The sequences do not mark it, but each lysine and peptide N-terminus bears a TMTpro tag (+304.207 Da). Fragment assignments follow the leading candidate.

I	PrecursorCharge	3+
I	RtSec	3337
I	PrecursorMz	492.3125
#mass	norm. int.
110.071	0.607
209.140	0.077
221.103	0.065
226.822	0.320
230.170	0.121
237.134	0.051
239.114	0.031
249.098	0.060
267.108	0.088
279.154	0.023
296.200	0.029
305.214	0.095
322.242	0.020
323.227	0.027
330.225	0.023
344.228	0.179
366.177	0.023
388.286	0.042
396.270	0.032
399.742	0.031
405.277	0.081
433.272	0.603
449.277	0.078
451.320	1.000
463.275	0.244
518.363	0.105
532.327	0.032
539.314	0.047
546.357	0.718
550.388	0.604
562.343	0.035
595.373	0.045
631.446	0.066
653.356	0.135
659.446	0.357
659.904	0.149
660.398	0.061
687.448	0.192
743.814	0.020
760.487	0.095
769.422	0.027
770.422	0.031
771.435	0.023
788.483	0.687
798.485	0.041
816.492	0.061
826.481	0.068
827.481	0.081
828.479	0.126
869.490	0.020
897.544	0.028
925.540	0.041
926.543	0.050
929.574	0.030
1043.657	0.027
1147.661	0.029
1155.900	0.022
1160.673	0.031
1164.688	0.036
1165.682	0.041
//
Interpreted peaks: 110.071 H immonium | 209.140 int HV-CO | 237.134 int HV | 239.114 int EH-CO | 249.098 int EH-H2O | 267.108 int EH | 305.214 whole tag | 344.228 y3++ | 366.177 int EHV | 399.742 y4-H2O++ | 405.277 a1 | 433.272 b1 | 451.320 y1 | 463.275 b5++ | 518.363 a2 | 546.357 b2 | 550.388 y2 | 631.446 a3 | 659.446 b3 | 687.448 y3 | 760.487 a4 | 788.483 b4 | 798.485 y4-H2O | 816.492 y4 | 897.544 a5 | 925.540 b5 | 929.574 y5
Proposed peptides:
1. QLLEHVK [99%]
Formula: C55[13C]14H117N13[15N]4O17 | Calculated mass: 1473.9164 Da | Observed mass: 1473.916 Da

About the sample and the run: The protease used was trypsin. The instrument was Orbitrap Fusion Lumos.